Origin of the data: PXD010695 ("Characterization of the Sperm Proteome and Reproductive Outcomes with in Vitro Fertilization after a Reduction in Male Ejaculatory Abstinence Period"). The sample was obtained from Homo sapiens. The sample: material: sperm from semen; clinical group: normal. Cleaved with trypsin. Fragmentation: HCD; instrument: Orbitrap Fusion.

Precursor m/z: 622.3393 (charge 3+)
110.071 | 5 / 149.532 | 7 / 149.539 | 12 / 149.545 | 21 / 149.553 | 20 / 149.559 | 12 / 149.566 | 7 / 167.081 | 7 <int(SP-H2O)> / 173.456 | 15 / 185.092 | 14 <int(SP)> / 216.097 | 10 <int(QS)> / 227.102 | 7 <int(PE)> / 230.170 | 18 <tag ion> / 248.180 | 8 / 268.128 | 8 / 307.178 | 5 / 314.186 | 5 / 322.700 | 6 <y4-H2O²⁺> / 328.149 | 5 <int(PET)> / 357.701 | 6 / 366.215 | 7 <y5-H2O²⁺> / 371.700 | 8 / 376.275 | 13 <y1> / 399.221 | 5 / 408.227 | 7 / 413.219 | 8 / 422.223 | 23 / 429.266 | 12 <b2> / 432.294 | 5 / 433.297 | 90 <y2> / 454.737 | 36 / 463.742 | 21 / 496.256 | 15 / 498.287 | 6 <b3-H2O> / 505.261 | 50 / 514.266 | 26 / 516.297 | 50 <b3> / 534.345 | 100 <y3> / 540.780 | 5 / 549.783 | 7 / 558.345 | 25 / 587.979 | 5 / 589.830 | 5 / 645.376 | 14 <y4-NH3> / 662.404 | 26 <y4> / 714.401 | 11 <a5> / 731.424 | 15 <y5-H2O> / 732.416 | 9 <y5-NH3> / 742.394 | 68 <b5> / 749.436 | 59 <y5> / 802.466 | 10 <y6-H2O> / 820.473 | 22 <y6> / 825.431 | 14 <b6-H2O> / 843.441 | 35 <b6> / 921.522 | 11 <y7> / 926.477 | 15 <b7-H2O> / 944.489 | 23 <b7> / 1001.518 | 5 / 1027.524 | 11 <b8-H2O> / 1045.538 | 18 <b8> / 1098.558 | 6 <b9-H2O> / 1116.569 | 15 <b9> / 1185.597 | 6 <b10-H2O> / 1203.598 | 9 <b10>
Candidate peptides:
1) [+229.1629]-AQSPETTTASQTGK[+229.1629] - 99%
PTMs: a TMT 6/10/11-plex tag on the N-terminus and a TMT 6/10/11-plex tag on K14 | Formula: C72[13C]8H135N19[15N]2O29 | Calculated mass: 1863.9944 Da | Error: +0.9 ppm | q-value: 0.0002 | Precursor neutral mass: 1863.996 Da